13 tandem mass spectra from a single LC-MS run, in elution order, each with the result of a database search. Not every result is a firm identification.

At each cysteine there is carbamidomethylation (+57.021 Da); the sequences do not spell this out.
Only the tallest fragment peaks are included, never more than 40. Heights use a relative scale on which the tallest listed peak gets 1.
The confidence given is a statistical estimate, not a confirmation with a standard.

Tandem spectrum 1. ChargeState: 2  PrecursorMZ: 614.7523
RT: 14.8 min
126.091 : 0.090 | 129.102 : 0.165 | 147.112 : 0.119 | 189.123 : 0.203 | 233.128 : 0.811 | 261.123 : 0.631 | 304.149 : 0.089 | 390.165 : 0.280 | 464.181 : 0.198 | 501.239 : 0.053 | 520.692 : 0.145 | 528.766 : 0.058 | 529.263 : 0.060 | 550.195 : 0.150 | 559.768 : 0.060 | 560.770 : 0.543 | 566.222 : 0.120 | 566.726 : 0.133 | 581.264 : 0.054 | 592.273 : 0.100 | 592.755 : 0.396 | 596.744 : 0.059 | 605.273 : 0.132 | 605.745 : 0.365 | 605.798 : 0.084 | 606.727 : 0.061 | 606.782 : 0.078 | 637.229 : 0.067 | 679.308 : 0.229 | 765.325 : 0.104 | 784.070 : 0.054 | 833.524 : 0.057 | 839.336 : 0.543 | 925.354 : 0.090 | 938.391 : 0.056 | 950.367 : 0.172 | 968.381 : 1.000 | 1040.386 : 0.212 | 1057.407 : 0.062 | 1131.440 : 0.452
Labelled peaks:
147.11: y1
679.31: y5
839.34: y6
968.38: y7
1131.44: y8
566.22: y8 2+
261.12: b2
390.17: b3
550.20: b4
129.10: y1-H2O
950.37: y7-H2O
233.13: a2
605.75: precursor-H2O 2+
566.73: y8 2+ M+1
Potential peptides:
#1 PYECKDCEK [0.99]
Bond coverage: 5 of 8

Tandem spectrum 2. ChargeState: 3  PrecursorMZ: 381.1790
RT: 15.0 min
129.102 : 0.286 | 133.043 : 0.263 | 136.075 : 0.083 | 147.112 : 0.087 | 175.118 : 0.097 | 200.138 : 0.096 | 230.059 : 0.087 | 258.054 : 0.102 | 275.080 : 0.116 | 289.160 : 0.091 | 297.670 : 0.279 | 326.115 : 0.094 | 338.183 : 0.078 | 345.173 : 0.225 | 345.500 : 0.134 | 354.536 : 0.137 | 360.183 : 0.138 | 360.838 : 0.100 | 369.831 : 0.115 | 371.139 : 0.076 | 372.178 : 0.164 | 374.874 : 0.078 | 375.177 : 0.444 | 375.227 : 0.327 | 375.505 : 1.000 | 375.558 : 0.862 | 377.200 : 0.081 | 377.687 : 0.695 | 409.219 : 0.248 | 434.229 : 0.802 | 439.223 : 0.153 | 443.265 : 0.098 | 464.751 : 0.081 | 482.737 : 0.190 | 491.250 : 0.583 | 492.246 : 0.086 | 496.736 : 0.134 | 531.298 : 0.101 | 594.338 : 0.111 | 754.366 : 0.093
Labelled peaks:
175.12: y1
338.18: y2
409.22: y3
594.34: y5
297.67: y5 2+
754.37: y6
377.69: y6 2+
434.23: y7 2+
491.25: y8 2+
275.08: b2
289.16: y5-NH3 2+
482.74: y8-NH3 2+
258.05: b2-NH3
371.14: b3-NH3
133.04: a1
375.18: precursor-H2O 3+
375.51: precursor-NH3 3+
200.14: internal KA
136.08: imm Y
Potential peptides:
#1 CNICGKAYR [0.99]
Bond coverage: 7 of 8

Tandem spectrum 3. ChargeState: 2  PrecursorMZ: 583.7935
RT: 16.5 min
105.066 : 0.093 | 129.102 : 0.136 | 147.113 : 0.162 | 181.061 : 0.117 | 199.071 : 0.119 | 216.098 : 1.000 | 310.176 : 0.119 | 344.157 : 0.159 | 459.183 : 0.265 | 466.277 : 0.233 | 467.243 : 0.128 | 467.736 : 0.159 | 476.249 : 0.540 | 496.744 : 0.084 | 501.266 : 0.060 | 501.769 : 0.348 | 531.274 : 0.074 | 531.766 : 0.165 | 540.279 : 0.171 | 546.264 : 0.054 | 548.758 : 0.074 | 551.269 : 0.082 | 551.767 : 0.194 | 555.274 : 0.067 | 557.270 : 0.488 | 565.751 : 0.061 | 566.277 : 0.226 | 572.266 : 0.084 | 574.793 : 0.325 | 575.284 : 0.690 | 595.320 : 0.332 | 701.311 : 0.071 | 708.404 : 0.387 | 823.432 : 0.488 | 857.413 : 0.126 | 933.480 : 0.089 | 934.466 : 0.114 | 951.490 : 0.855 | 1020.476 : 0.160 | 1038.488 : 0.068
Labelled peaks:
147.11: y1
310.18: y2
466.28: y3
595.32: y4
708.40: y5
823.43: y6
951.49: y7
476.25: y7 2+
540.28: y8 2+
216.10: b2
344.16: b3
459.18: b4
572.27: b5
701.31: b6
857.41: b7
1020.48: b8
129.10: y1-H2O
933.48: y7-H2O
934.47: y7-NH3
467.24: y7-H2O 2+
467.74: y7-NH3 2+
531.27: y8-H2O 2+
531.77: y8-NH3 2+
199.07: b2-NH3
574.79: precursor-H2O 2+
575.28: precursor-NH3 2+
Potential peptides:
#1 SQQDIERYK [0.99]
Bond coverage: 8 of 8

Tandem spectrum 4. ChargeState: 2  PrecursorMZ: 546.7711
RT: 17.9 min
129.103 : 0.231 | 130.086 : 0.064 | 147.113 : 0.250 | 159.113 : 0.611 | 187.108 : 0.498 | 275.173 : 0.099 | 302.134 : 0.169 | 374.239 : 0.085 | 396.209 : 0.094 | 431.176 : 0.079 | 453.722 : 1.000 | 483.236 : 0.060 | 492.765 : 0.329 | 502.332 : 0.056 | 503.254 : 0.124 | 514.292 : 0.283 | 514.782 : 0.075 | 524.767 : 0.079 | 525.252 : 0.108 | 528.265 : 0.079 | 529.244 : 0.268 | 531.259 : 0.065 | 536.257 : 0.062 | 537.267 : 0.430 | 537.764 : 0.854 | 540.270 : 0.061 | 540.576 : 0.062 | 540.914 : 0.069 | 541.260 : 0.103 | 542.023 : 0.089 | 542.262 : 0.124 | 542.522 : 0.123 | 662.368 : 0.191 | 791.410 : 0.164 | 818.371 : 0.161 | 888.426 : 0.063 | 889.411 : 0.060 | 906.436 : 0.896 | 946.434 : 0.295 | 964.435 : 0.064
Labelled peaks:
147.11: y1
275.17: y2
374.24: y3
502.33: y4
662.37: y5
791.41: y6
396.21: y6 2+
906.44: y7
453.72: y7 2+
503.25: y8 2+
187.11: b2
302.13: b3
431.18: b4
818.37: b7
946.43: b8
129.10: y1-H2O
130.09: y1-NH3
888.43: y7-H2O
889.41: y7-NH3
159.11: a2
537.76: precursor-H2O 2+
Potential peptides:
#1 SVDECKVQK [0.99]
Bond coverage: 8 of 8

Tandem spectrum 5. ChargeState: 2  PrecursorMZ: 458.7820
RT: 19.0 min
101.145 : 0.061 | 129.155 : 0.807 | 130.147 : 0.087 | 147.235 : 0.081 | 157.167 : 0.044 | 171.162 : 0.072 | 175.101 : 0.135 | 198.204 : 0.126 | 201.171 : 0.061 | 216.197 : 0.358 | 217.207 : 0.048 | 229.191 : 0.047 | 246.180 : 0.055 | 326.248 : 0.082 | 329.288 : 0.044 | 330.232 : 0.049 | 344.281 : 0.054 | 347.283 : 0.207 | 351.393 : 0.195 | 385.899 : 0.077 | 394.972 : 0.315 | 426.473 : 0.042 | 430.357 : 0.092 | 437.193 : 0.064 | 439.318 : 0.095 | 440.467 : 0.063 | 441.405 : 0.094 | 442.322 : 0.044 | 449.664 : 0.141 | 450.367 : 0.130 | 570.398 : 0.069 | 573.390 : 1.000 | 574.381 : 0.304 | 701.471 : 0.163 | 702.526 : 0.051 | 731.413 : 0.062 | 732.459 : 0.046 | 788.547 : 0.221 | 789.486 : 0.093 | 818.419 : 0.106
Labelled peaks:
701.47: y6
Potential peptides:
#1 GASKLLTAR [0.60]

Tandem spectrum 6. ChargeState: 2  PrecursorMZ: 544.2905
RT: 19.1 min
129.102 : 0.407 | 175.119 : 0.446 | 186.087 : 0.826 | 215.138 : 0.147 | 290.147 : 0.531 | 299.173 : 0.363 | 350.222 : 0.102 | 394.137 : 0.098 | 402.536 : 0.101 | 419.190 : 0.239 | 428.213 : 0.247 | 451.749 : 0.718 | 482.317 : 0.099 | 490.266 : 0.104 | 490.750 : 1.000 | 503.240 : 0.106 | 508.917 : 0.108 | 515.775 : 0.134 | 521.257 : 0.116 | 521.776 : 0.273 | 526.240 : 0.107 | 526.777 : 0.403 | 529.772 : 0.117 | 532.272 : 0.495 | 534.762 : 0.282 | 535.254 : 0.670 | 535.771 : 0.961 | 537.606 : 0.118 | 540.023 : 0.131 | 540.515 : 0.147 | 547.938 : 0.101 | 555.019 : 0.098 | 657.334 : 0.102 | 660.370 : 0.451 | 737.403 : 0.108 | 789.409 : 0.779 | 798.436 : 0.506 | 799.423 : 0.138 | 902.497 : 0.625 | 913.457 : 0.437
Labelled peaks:
175.12: y1
290.15: y2
419.19: y3
532.27: y4
660.37: y5
789.41: y6
902.50: y7
451.75: y7 2+
515.78: y8 2+
186.09: b2
299.17: b3
428.21: b4
798.44: b7
913.46: b8
535.77: precursor-NH3 2+
Potential peptides:
#1 GQIEKLEDR [0.99]
Bond coverage: 8 of 8

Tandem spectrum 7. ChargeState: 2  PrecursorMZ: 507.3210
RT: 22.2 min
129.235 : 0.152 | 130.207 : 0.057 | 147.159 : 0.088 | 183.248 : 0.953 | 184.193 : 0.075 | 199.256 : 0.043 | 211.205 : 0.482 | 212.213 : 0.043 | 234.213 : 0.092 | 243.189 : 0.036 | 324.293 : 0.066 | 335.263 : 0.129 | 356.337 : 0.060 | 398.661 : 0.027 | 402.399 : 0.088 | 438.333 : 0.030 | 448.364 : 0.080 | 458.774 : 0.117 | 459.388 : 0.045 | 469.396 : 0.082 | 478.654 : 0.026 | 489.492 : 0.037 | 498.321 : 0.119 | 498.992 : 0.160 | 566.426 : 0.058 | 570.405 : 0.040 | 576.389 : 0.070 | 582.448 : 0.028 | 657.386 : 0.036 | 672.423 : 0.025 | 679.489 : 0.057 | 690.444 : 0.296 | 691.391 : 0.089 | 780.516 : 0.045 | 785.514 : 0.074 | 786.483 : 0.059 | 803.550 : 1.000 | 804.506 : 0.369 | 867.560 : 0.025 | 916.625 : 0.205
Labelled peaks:
786.48: y7-NH3
498.32: precursor-H2O 2+
Potential peptides:
#1 PIINKITSK [0.60]

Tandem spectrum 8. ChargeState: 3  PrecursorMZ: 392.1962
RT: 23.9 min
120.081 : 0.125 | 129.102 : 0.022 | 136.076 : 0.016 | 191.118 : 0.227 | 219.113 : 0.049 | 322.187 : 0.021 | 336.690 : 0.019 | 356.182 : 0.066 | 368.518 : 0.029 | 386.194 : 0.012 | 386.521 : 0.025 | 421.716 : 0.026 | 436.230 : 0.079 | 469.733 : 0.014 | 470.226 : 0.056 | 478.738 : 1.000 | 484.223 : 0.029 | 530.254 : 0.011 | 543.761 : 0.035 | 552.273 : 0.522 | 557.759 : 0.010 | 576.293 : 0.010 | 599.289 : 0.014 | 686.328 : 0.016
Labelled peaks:
322.19: y2
436.23: y3
599.29: y4
686.33: y5
421.72: y6 2+
478.74: y7 2+
552.27: y8 2+
368.52: y8 3+
219.11: b2
576.29: b5
469.73: y7-H2O 2+
470.23: y7-NH3 2+
543.76: y8-NH3 2+
191.12: a2
386.19: precursor-H2O 3+
386.52: precursor-NH3 3+
120.08: imm F
136.08: imm Y
Potential peptides:
#1 AFNRSYNFR [0.99]
Bond coverage: 7 of 8

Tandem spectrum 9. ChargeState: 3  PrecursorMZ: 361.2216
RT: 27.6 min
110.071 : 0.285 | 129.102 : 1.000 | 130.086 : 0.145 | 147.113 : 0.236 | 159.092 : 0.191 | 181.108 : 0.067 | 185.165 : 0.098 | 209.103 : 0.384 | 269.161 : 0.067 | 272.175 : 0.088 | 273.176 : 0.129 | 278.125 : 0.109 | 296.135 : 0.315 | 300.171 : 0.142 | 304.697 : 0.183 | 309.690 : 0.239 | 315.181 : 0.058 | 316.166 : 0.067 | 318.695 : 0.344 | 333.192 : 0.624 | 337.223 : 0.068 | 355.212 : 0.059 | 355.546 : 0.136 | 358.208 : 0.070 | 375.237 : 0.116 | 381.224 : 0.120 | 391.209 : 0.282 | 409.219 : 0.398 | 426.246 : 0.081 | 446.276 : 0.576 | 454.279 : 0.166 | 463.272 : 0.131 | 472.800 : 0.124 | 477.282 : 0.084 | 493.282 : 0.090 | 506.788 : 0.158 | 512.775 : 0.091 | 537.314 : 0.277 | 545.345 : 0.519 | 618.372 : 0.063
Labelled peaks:
147.11: y1
333.19: y2
446.28: y3
545.35: y4
273.18: y4 2+
337.22: y5 2+
472.80: y8 2+
209.10: b2
296.14: b3
409.22: b4
537.31: b5
269.16: b5 2+
318.70: b6 2+
375.24: b7 2+
129.10: y1-H2O
130.09: y1-NH3
315.18: y2-H2O
316.17: y2-NH3
278.13: b3-H2O
391.21: b4-H2O
618.37: b6-H2O
309.69: b6-H2O 2+
181.11: a2
381.22: a4
355.55: precursor-NH3 3+
272.18: internal IW-CO
300.17: internal IW
110.07: imm H
159.09: imm W
Potential peptides:
#1 HASLKVIWK [0.99]
Bond coverage: 8 of 8

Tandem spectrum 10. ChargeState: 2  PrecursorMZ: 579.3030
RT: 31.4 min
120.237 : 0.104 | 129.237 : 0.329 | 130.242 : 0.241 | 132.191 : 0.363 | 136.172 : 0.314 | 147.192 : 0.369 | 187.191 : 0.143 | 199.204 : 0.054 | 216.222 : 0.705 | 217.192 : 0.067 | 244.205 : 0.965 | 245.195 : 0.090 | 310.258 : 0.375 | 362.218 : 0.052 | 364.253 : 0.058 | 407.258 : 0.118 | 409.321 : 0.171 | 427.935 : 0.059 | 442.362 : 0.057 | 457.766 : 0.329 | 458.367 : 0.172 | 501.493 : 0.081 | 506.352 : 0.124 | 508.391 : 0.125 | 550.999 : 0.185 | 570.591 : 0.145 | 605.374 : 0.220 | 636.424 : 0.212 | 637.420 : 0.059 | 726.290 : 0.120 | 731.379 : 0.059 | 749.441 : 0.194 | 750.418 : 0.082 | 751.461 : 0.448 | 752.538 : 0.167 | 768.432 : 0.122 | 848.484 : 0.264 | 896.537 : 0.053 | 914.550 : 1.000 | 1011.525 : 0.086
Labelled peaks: no ion series assigned
Potential peptides:
#1 GWYDKVVYK [0.60]

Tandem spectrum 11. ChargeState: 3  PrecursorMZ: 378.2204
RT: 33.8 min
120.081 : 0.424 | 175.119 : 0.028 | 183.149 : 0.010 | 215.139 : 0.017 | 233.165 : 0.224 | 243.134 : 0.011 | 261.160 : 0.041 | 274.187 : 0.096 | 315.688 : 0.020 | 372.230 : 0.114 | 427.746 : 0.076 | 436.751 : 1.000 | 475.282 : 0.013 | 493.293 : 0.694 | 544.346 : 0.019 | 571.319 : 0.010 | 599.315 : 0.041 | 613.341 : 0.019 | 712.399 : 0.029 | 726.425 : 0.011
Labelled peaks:
175.12: y1
274.19: y2
315.69: y5 2+
372.23: y6 2+
436.75: y7 2+
493.29: y8 2+
261.16: b2
613.34: y5-NH3
726.43: y6-NH3
427.75: y7-H2O 2+
233.17: a2
215.14: internal LE-CO
243.13: internal LE
120.08: imm F
Potential peptides:
#1 FLELAREVR [0.99]
Bond coverage: 6 of 8

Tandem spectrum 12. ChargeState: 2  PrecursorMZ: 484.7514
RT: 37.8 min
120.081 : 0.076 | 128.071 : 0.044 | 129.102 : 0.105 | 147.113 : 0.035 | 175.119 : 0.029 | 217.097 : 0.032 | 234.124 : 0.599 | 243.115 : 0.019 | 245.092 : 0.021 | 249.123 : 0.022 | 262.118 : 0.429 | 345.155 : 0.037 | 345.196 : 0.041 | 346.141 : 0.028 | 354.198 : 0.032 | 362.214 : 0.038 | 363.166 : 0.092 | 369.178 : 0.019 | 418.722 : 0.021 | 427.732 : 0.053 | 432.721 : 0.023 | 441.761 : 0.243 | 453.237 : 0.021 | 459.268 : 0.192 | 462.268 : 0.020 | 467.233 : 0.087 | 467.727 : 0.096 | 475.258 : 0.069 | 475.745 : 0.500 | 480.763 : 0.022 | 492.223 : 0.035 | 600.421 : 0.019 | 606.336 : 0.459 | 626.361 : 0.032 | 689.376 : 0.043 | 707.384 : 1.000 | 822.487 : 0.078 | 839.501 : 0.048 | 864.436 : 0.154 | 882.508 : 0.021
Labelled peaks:
175.12: y1
459.27: y4
606.34: y5
707.38: y6
354.20: y6 2+
427.73: y7 2+
262.12: b2
363.17: b3
689.38: y6-H2O
418.72: y7-H2O 2+
245.09: b2-NH3
345.16: b3-H2O
346.14: b3-NH3
492.22: b4-H2O
234.12: a2
475.75: precursor-H2O 2+
249.12: internal FT
120.08: imm F
Potential peptides:
#1 NFTFGNIR [0.99]
Bond coverage: 5 of 7

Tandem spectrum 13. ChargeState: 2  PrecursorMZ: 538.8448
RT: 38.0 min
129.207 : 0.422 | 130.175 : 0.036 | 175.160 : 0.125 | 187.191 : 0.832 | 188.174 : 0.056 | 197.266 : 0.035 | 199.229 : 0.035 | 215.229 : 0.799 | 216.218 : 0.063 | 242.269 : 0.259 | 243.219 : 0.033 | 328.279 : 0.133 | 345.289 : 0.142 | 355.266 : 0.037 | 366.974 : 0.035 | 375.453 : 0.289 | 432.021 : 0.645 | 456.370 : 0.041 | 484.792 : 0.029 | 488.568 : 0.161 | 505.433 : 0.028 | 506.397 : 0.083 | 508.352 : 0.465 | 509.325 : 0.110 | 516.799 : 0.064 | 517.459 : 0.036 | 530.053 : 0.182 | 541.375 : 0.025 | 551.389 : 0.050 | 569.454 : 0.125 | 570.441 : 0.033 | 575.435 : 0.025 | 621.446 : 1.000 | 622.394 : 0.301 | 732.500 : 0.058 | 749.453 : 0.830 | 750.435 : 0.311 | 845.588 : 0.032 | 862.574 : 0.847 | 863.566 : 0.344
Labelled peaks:
749.45: y6
551.39: b5-H2O
Potential peptides:
#1 TLLKLYGIR [0.60]

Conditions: Experimental condition: run type: standard. Tandem mass spectra were obtained by HCD. The peptides are synthetic standards.